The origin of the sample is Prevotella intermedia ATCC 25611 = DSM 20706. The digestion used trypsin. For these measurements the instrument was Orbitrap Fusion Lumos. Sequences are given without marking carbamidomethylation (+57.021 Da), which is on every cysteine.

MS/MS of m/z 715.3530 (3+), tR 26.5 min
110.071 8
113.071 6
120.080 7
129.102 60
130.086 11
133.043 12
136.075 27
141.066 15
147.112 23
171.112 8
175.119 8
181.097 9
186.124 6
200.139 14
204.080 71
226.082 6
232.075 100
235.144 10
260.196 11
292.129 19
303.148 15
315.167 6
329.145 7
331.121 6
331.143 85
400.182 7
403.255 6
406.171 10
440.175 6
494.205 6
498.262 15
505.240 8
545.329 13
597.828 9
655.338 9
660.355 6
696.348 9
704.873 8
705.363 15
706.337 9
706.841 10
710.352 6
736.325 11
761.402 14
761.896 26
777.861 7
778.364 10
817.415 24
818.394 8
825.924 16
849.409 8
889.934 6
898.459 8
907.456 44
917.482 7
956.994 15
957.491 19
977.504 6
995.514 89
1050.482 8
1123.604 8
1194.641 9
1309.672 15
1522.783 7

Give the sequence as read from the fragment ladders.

The precursor is at m/z 715.3530, its charge is 3+, and its neutral mass is 2143.037 Da.

y series (read from the C-terminus; start 19.018, water plus a proton):
y1 147.112: +128.094 = K
y2 260.196: +113.084 = L/I
y3 403.255: +143.059 = E(+14.02)
y5 545.329: +142.074 = possibly A + A
y6 660.355: +115.026 = D
y7 761.402: +101.047 = T
y8 898.459: +137.057 = H
y9 995.514: +97.055 = P
y10 1123.604: +128.090 = K
y11 1194.641: +71.037 = A
y12 1309.672: +115.031 = D
y14 1522.783: +213.111 = a gap that may be G + R, or N + V (this step gives no order)
Whole peptide (MH+) minus the last y ion: 621.26 = a gap, left open

From a start of one proton (1.007), the b ions read from the N-terminal end:
b2 232.075: +231.068 = a gap that may be A + C(+57.02) (this step gives no order)
b3 331.143: +99.068 = V
b4 494.205: +163.062 = Y

Joining the ladders at b 494.205 and y 1522.783: 128.06 = Q

Sequence with mass gaps: [gap 231.068]VYQ[gap 213.111]DAKPHTD[gap 142.074]E[Methyl]LK. L = Leu or Ile.

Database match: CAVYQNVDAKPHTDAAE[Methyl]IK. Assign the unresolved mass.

231.068: C[Carbamidomethyl]A, 231.068 by calculation
213.111: NV, 213.111 by calculation
142.074: AA, 142.074 by calculation
Whole peptide: calculated 2143.037 Da, measured 2143.037.

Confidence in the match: 90%
Explained peaks: 110.071 [immonium H], 129.102 [y1-H2O+], 130.086 [y1-NH3+], 133.043 [a1+], 136.075 [immonium Y], 147.112 [y1+], 171.112 [int. AV], 200.139 [int. AK], 204.080 [a2+], 232.075 [b2+], 260.196 [y2+], 292.129 [int. YQ], 303.148 [a3+], 315.167 [int. DAK], 329.145 [int. NVD], 331.143 [b3+], 400.182 [int. NVDA], 403.255 [y3+], 406.171 [int. YQN], 494.205 [b4+], 498.262 [y9++], 505.240 [int. VYQN], 545.329 [y5+], 597.828 [y11++], 655.338 [y12++], 660.355 [y6+], 704.873 [y13++], 761.402 [y7+], 761.896 [y14++], 817.415 [y15-NH3++], 825.924 [y15++], 898.459 [y8+], 907.456 [y16++], 956.994 [y17++], 957.491 [y17++ iso1], 977.504 [y9-H2O+], 995.514 [y9+], 1123.604 [y10+], 1194.641 [y11+], 1309.672 [y12+], 1522.783 [y14+]